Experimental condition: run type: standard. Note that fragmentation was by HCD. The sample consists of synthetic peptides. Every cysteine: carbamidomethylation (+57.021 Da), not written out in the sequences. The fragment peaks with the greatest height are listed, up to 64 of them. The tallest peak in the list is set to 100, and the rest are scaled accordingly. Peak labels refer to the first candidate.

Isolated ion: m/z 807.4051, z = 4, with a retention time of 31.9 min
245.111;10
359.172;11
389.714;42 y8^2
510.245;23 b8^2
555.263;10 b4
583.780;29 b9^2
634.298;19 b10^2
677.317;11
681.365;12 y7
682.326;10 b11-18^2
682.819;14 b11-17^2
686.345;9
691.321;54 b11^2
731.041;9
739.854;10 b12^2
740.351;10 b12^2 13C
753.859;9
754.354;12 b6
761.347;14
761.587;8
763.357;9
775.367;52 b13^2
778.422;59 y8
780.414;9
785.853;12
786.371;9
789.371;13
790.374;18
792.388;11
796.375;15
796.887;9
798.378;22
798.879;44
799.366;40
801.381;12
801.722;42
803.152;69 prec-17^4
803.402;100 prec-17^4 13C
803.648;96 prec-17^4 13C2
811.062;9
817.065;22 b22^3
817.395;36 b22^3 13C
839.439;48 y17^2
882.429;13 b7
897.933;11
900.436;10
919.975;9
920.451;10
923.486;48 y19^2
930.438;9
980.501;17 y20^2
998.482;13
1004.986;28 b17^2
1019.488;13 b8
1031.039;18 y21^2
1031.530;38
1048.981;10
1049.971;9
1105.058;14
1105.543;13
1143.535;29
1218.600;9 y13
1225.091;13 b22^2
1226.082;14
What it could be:
1. RPWDQAQHFTNPAPFSKGPQSAPPSPPAGR (prob. 90%)
Mods: none
Theoretical neutral mass: 3225.5857 Da
Precursor mass error: +1.7 ppm
Share of listed intensity explained: 62%
Bonds covered: 12 of 29